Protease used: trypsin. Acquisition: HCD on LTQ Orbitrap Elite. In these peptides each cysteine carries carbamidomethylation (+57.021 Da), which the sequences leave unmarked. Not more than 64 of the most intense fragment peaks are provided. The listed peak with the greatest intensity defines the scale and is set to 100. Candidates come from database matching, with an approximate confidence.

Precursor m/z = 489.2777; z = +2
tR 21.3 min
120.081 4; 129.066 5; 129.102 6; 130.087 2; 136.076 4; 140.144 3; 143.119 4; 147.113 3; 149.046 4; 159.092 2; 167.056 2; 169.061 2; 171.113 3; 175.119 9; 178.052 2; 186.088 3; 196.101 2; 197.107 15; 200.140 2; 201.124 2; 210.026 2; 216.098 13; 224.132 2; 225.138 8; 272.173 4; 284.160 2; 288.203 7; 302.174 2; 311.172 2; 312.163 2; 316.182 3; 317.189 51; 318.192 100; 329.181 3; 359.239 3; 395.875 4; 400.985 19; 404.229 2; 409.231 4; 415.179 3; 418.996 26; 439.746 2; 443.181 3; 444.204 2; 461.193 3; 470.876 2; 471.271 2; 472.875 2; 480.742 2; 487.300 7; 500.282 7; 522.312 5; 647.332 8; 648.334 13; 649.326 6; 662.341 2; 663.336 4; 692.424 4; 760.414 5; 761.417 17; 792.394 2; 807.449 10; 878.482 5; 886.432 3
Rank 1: VADGLLHPR (0.90)
Mods: none | Formula: C43H72N14O12 | Calculated mass: 976.5454 Da | Matched intensity: 11% | Bond coverage: 7 of 8 | Precursor neutral mass: 976.541 Da
Marked peaks:
a2 143.119
b2 171.113
y1 175.119
y2 272.173
y7^2+ 404.229
y3 409.231
y8^2+ 439.746
y4 522.312
y6 692.424
y7 807.449
y8 878.482